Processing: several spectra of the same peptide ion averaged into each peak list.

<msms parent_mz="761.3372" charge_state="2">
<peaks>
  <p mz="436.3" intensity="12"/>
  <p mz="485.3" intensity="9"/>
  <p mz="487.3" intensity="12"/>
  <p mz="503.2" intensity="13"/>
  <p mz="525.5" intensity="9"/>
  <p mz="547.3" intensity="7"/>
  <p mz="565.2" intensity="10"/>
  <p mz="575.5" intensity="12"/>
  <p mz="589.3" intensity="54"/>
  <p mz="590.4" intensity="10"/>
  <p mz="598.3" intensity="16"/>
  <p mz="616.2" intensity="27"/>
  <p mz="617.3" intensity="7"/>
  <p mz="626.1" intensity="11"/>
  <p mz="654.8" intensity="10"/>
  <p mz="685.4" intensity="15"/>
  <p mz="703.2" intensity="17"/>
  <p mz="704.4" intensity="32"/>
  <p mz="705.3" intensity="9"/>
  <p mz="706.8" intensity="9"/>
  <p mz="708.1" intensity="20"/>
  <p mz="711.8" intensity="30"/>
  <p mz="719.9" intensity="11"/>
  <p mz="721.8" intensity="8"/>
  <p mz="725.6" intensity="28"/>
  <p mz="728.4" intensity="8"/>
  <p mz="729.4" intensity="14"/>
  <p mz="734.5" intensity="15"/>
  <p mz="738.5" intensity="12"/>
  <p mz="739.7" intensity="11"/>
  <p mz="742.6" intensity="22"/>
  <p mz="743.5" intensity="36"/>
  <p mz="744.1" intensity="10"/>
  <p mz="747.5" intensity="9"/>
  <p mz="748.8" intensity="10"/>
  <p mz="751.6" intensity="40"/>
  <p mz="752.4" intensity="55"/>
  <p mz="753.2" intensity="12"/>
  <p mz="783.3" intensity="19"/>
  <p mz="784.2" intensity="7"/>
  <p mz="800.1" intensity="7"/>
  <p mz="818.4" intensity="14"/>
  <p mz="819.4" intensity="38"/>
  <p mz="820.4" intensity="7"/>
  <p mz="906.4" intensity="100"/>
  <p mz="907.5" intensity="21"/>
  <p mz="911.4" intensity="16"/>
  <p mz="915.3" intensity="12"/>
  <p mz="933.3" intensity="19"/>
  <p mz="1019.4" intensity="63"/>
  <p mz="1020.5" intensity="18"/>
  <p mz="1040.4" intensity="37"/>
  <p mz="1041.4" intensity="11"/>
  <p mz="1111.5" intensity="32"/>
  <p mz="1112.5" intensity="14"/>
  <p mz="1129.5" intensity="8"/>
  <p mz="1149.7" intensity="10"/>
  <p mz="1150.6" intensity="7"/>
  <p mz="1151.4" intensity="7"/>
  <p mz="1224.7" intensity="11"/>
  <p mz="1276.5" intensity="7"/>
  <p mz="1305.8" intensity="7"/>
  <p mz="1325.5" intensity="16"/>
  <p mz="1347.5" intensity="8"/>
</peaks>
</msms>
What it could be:
#1 GC(cam)DGLLSDDPVM(ox)AR (firm, 99%)
Modifications: carbamidomethylation on C2 and oxidation on M12
Calculated monoisotopic mass: 1520.6599 Da
Share of listed intensity explained: 51%
Bond coverage: 8 of 13
Source protein: Phosphatidylglycerol phospholipase C (SPAC4D7.02c, O14169)
Organism: Schizosaccharomyces pombe
Peak annotations:
503.2	b5+
589.3	y5+
590.4	y5+ isotope
598.3	b6-H2O+
616.2	b6+
617.3	b6+ isotope
703.2	b7+
704.4	y6+
705.3	y6+ isotope
752.4	precursor-H2O++
818.4	b8+
819.4	y7+
820.4	y7+ isotope
906.4	y8+
907.5	y8+ isotope
915.3	b9-H2O+
933.3	b9+
1019.4	y9+
1020.5	y9+ isotope
1111.5	b11-H2O+
1112.5	b11-H2O+ isotope
1129.5	b11+
1276.5	b12+
1347.5	b13+

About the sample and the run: The specimen is from Schizosaccharomyces pombe. The experiment used CID for fragmentation. Fragment masses are of low resolution, good to about 0.5 m/z.